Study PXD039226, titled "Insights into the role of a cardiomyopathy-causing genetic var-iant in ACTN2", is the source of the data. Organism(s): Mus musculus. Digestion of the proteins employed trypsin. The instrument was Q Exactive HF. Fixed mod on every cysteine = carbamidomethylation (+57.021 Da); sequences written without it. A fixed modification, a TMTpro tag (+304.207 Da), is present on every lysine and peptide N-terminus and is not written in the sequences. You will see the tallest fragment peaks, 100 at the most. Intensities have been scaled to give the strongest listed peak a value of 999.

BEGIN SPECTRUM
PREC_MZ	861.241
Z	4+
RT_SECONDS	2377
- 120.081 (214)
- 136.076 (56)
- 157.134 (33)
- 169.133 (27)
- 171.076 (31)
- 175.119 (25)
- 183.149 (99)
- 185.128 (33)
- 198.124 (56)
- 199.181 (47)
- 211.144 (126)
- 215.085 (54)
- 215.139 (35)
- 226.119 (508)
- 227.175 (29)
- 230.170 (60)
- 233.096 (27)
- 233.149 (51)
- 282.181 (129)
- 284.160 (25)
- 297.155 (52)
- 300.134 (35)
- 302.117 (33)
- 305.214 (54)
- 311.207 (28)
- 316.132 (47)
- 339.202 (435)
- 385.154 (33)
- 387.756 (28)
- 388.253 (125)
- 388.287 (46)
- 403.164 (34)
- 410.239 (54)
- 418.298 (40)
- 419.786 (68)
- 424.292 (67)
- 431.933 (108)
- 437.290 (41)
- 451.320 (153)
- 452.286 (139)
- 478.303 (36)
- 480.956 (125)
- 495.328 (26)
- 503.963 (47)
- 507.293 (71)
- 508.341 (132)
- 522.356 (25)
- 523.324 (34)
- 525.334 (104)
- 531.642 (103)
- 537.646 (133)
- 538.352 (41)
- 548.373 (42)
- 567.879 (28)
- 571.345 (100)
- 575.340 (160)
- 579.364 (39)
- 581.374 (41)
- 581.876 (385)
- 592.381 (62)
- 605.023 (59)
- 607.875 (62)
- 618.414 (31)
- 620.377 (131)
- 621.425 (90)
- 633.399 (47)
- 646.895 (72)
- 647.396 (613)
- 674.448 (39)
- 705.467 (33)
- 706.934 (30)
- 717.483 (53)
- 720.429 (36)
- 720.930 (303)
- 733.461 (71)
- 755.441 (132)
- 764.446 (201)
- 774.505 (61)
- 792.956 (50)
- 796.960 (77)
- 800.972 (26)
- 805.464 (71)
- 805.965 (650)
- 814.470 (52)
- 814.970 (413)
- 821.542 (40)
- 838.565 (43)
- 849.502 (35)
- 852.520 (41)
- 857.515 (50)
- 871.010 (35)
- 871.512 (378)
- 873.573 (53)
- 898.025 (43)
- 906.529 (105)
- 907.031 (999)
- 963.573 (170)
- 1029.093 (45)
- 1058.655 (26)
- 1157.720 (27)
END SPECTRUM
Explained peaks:
120.081: immonium F
157.134: internal LA-CO
183.149: internal LP-CO
185.128: internal LA
198.124: internal PQ-CO
199.181: internal LI-CO
211.144: internal LP
215.085: internal TM-H2O
215.139: y2-H2O+
226.119: internal PQ
227.175: internal LI
233.096: internal TM
233.149: y2+
282.181: internal PLA
297.155: internal APQ
305.214: cleaved tag
339.202: internal PQL
410.239: internal LAPQ
419.786: b2++
452.286: internal PQLI
507.293: internal PLAPQ
525.334: b4++
571.345: y5+
581.876: b5++
620.377: internal PLAPQL
647.396: b6++
720.930: b7++
755.441: b8-H2O++
764.446: b8++
805.965: b9-H2O++
814.970: b9++
821.542: b2-NH3+
838.565: b2+
852.520: y8+
871.512: b10++
898.025: b11-H2O++
907.031: b11++
963.573: b12++
1029.093: b13++
Best match: TKPNLMFSTLAIMSTMTLPLAPQLIT (prob. 99%)
Mods: only the fixed ones
Monoisotopic mass: 3440.9346 Da
Bonds covered: 14 of 25
Measured neutral mass: 3440.935 Da